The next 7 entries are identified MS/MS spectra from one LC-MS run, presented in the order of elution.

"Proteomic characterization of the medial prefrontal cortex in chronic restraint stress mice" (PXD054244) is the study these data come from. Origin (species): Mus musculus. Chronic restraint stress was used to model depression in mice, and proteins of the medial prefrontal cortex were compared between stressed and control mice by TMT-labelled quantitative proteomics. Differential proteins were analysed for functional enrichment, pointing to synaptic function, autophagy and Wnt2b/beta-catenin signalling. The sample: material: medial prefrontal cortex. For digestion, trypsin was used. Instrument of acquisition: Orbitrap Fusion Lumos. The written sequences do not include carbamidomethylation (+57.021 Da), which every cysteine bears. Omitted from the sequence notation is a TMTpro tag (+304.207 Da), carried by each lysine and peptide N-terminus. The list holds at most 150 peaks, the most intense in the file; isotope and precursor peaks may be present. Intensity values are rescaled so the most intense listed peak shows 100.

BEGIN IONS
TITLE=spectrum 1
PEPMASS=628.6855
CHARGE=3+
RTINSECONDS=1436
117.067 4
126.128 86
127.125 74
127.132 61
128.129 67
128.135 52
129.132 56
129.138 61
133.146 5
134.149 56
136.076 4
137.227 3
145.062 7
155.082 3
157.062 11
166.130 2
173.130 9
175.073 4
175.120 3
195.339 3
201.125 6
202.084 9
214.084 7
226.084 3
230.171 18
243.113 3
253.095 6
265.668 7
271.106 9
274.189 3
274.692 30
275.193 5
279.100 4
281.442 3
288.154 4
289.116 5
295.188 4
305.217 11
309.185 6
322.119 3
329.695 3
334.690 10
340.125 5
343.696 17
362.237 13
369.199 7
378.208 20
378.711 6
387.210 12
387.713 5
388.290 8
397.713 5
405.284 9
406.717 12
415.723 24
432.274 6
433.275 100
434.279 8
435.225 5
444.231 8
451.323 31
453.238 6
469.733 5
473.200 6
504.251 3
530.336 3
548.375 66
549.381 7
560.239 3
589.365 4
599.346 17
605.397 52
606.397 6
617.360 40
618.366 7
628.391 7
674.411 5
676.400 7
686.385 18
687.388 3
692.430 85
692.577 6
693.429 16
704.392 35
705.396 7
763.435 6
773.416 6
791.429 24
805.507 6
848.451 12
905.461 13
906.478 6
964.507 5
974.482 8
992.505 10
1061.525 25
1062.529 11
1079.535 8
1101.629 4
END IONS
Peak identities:
117.07: internal-SG-28
126.13: reporter ion
127.13: reporter ion
127.13: reporter ion
128.13: reporter ion
128.14: reporter ion
129.13: reporter ion
129.14: reporter ion
133.15: reporter ion
134.15: reporter ion
145.06: internal-SG
155.08: internal-GP
157.06: internal-SS-18
173.13: internal-SI-28
175.07: internal-SS
201.13: internal-SI
202.08: internal-SGG
274.69: y2^2
275.19: y2^2 isotope
288.15: internal-SSI
289.12: internal-SSGG
305.22: whole tag
362.24: b1
405.28: a2
433.28: b2
434.28: b2 isotope
451.32: y1
473.20: internal-PSSSGG
530.34: b3
548.38: y2
549.38: y2 isotope
589.37: a4
599.35: b4-18
605.40: y3
606.40: y3 isotope
617.36: b4
618.37: b4 isotope
674.41: y4-18
676.40: a5
686.39: b5-18
687.39: b5-18 isotope
692.43: y4
693.43: y4 isotope
704.39: b5
705.40: b5 isotope
763.44: a6
773.42: b6-18
791.43: b6
805.51: y5
848.45: b7
905.46: b8
964.51: a9
974.48: b9-18
992.51: b9
1061.53: b10-18
1062.53: b10-18 isotope
1079.54: b10
Putative IDs:
1. GAPSSSGGSSISGPK, 99%
Formula: C67[13C]14H136N18[15N]4O28
Monoisotopic mass: 1883.0246 Da
Share of listed intensity explained: 82%
Bonds covered: 14 of 14
Taxon: Mus musculus

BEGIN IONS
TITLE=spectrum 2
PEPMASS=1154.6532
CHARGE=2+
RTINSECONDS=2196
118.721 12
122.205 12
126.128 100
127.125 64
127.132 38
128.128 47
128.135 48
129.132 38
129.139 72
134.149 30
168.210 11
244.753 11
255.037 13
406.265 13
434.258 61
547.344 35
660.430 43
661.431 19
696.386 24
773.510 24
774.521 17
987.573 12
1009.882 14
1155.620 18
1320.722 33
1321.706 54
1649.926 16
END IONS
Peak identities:
126.13: reporter ion
127.13: reporter ion
127.13: reporter ion
128.13: reporter ion
128.14: reporter ion
129.13: reporter ion
129.14: reporter ion
134.15: reporter ion
406.27: a1
434.26: b1
547.34: b2
660.43: b3
661.43: b3 isotope
696.39: y6
773.51: b4
1320.72: y13
Putative IDs:
1. ELLLSQPGTAANIPSHVTR, 90%
Formula: C95[13C]7H171N27[15N]2O31
Monoisotopic mass: 2307.2871 Da
Share of listed intensity explained: 78%
Bonds covered: 6 of 18
Taxon: Mus musculus

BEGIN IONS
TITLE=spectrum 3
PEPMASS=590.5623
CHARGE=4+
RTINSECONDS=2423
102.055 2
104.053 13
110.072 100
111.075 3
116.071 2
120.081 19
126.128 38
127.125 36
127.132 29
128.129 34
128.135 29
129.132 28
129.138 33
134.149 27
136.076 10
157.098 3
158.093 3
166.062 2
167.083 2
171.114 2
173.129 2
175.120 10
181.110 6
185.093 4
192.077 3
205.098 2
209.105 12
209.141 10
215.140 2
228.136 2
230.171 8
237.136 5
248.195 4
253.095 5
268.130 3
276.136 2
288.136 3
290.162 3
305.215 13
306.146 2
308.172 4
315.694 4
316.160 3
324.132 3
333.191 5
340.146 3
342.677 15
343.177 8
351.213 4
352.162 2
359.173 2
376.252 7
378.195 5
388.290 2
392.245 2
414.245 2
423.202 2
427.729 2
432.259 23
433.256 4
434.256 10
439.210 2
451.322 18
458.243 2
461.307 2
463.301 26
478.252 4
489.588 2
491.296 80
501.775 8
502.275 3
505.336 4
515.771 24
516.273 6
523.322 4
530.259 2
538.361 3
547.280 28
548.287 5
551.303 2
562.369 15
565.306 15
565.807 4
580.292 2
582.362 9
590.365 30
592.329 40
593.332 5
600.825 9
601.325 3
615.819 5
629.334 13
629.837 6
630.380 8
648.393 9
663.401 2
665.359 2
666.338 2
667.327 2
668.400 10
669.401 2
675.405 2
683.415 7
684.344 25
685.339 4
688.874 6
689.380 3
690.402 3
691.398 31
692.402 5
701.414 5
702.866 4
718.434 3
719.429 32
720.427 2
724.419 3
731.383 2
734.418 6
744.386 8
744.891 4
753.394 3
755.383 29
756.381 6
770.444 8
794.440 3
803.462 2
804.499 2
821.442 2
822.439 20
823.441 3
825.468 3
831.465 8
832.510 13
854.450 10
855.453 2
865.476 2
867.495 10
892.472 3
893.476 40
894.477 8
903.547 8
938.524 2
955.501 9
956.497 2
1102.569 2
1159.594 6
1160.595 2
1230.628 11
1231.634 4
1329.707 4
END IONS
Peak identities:
104.05: immonium M
110.07: immonium H
111.08: immonium H isotope
120.08: immonium F
126.13: reporter ion
127.13: reporter ion
127.13: reporter ion
128.13: reporter ion
128.14: reporter ion
129.13: reporter ion
129.14: reporter ion
134.15: reporter ion
158.09: y1-17
171.11: internal-VA
175.12: y1
181.11: internal-AH-28
205.10: internal-GF
209.11: internal-AH
209.14: internal-HV-28
228.14: internal-VAG
237.14: internal-HV
253.10: internal-HD
276.14: internal-AGF
288.14: internal-GFT-18
305.22: whole tag
306.15: internal-GFT
308.17: internal-AHV
316.16: y3-17
324.13: internal-AHD
333.19: y3
340.15: internal-MAH
342.68: y6^2
343.18: y6^2 isotope
352.16: internal-HDV
376.25: b1
378.20: y7^2
414.25: y4-18
423.20: internal-VAHD
427.73: y8^2
432.26: y4
478.25: y9^2
489.59: y14^3
515.77: b7^2
516.27: b7^2 isotope
530.26: y5-17
565.31: b8^2
565.81: b8^2 isotope
592.33: b3
593.33: b3 isotope
600.83: b9^2
601.33: b9^2 isotope
615.82: y12^2
629.33: b10^2
629.84: b10^2 isotope
663.40: a4
665.36: y13^2
666.34: y6-18
684.34: y6
691.40: b4
692.40: b4 isotope
702.87: b11^2
744.39: b12-18^2
744.89: b12-18^2 isotope
753.39: b12^2
755.38: y7
756.38: y7 isotope
794.44: a5
822.44: b5
823.44: b5 isotope
854.45: y8
855.45: y8 isotope
865.48: a6
893.48: b6
894.48: b6 isotope
955.50: y9
956.50: y9 isotope
1102.57: y10
1159.59: y11
1160.60: y11 isotope
1230.63: y12
1231.63: y12 isotope
1329.71: y13
Putative IDs:
1. ATDVMAHVAGFTVAHDVSAR, 99%
Formula: C96[13C]7H164N28[15N]2O31S
Monoisotopic mass: 2358.2075 Da
Share of listed intensity explained: 66%
Bonds covered: 16 of 19
Taxon: Mus musculus
Looks chimeric with: EITALAPSTMK, charge 3, m/z 590.68; its peaks: y1 451.32, y2 582.36, b3 648.39, y3 683.42, b4 719.43, y4 770.44, b5 832.51, y5 867.50, b6 903.55

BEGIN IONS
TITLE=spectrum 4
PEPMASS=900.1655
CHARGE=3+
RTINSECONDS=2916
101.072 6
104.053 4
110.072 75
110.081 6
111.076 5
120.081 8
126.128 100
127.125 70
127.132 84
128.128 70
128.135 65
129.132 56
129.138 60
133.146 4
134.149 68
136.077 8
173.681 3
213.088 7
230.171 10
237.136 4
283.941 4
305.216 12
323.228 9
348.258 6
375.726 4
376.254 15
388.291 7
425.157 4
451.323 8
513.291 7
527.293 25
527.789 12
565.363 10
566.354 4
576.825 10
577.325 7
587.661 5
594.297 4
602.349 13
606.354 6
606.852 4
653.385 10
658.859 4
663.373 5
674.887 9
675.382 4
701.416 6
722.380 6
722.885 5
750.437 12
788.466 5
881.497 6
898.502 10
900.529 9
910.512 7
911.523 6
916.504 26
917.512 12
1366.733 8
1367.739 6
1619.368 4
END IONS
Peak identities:
101.07: immonium Q
110.07: immonium H
111.08: immonium H isotope
126.13: reporter ion
127.13: reporter ion
127.13: reporter ion
128.13: reporter ion
128.14: reporter ion
129.13: reporter ion
129.14: reporter ion
133.15: reporter ion
134.15: reporter ion
136.08: immonium Y
237.14: internal-HV
305.22: whole tag
348.26: a1
376.25: b1
527.29: b7^2
527.79: b7^2 isotope
565.36: y2
576.83: b8^2
577.33: b8^2 isotope
602.35: b3
701.42: b4
722.38: b10^2
722.89: b10^2 isotope
898.50: b6-18
916.50: b6
917.51: b6 isotope
1366.73: y9-17
1367.74: y9-17 isotope
Putative IDs:
1. APEVSQHVYQAYETILKN, 90%
Formula: C110[13C]14H194N26[15N]4O36
Monoisotopic mass: 2697.4623 Da
Share of listed intensity explained: 82%
Bonds covered: 8 of 17
Taxon: Mus musculus

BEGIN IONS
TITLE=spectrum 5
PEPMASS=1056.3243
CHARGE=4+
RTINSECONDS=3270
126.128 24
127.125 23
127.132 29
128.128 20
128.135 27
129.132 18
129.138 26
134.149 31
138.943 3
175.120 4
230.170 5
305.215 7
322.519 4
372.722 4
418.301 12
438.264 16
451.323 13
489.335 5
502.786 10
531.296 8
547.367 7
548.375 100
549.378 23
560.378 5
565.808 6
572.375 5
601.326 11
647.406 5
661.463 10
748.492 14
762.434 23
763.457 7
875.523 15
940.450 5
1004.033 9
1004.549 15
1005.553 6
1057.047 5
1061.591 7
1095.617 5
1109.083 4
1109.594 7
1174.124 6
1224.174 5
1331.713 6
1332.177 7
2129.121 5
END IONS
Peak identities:
126.13: reporter ion
127.13: reporter ion
127.13: reporter ion
128.13: reporter ion
128.14: reporter ion
129.13: reporter ion
129.14: reporter ion
134.15: reporter ion
305.22: whole tag
418.30: b1
451.32: y1
489.34: b2
548.38: y2
549.38: y2 isotope
560.38: b3
647.41: b4
661.46: y3
748.49: y4
762.43: b5
875.52: b6
1004.03: b17^2
1004.55: b7
1005.55: b7 isotope
1061.59: b8
1109.08: b19^2
1109.59: b19^2 isotope
Putative IDs:
1. LAASDLEGCAVASGPFRPIQTSQLTDEELLSLPK, 90%
Formula: C173[13C]14H307N43[15N]4O60S
Monoisotopic mass: 4221.2488 Da
Share of listed intensity explained: 78%
Bonds covered: 14 of 33
Taxon: Mus musculus

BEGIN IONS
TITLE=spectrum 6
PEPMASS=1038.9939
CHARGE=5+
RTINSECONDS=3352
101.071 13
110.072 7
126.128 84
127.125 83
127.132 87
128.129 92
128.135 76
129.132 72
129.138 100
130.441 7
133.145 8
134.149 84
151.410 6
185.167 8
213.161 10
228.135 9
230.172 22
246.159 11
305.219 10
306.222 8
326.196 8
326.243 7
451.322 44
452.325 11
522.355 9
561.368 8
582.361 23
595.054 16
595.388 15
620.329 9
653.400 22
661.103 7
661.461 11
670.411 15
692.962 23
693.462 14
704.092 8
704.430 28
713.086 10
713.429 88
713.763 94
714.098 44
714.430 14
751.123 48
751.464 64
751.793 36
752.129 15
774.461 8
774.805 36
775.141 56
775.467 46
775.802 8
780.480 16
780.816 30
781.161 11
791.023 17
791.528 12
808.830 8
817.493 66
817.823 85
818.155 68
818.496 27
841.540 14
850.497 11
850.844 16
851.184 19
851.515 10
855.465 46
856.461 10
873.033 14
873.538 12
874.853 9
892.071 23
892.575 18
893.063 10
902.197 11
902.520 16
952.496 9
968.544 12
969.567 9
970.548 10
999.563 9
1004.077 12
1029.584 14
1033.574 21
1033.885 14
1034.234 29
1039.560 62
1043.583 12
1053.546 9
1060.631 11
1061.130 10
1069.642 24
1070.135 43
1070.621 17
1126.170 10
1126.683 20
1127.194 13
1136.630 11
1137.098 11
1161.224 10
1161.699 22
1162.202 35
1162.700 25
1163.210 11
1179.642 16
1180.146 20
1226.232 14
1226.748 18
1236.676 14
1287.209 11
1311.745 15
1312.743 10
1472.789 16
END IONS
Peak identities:
101.07: immonium Q
126.13: reporter ion
127.13: reporter ion
127.13: reporter ion
128.13: reporter ion
128.14: reporter ion
129.13: reporter ion
129.14: reporter ion
133.15: reporter ion
134.15: reporter ion
228.14: internal-QV
305.22: whole tag
451.32: y1
452.33: y1 isotope
561.37: b7^3
582.36: y2
595.05: b8^3
595.39: b8^3 isotope
653.40: y3
670.41: b10^3
692.96: b4^2
693.46: b4^2 isotope
713.43: b11^3
713.76: b11^3 isotope
714.10: b11^3 2nd isotope
714.43: b11^3 3rd isotope
751.12: b12^3
774.81: b13^3
775.14: b13^3 isotope
791.02: b6^2
791.53: b6^2 isotope
817.49: b14^3
817.82: b14^3 isotope
818.16: b14^3 2nd isotope
818.50: b14^3 3rd isotope
841.54: b7^2
855.47: y5
856.46: y5 isotope
892.07: b8^2
892.58: b8^2 isotope
968.54: y6
1060.63: b11-18^2
1061.13: b11-18^2 isotope
1069.64: b11^2
1070.14: b11^2 isotope
1126.17: b12^2
1161.70: b13^2
1162.20: b13^2 isotope
1162.70: b13^2 2nd isotope
1163.21: b13^2 3rd isotope
Putative IDs:
1. KQSKPVTTPEEIAQVATISANGDKDIGNIISDAMK, 90%
Formula: C196[13C]35H390N48[15N]10O71S
Monoisotopic mass: 5189.9288 Da
Share of listed intensity explained: 66%
Bonds covered: 14 of 34
Taxon: Mus musculus

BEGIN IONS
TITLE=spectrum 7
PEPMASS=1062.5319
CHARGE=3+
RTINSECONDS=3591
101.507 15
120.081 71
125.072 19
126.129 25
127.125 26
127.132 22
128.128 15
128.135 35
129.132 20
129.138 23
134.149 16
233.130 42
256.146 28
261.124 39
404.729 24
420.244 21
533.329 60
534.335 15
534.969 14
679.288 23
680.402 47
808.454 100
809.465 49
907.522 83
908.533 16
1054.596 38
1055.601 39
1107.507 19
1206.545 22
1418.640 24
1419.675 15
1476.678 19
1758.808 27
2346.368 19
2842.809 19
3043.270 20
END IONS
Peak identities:
120.08: immonium F
126.13: reporter ion
127.13: reporter ion
127.13: reporter ion
128.13: reporter ion
128.14: reporter ion
129.13: reporter ion
129.14: reporter ion
134.15: reporter ion
233.13: internal-PY-28
261.12: internal-PY
420.24: b1
533.33: b2
534.34: b2 isotope
679.29: y5
680.40: b3
808.45: b4
907.52: b5
908.53: b5 isotope
1054.60: b6
1055.60: b6 isotope
1107.51: y9
1206.55: y10
1418.64: y12
1758.81: y15
Putative IDs:
1. DLFQVFPYIPWGPDVNNTVCTNER, 90%
Formula: C139[13C]7H214N34[15N]2O42S
Monoisotopic mass: 3184.5613 Da
Share of listed intensity explained: 78%
Bonds covered: 11 of 23
Taxon: Mus musculus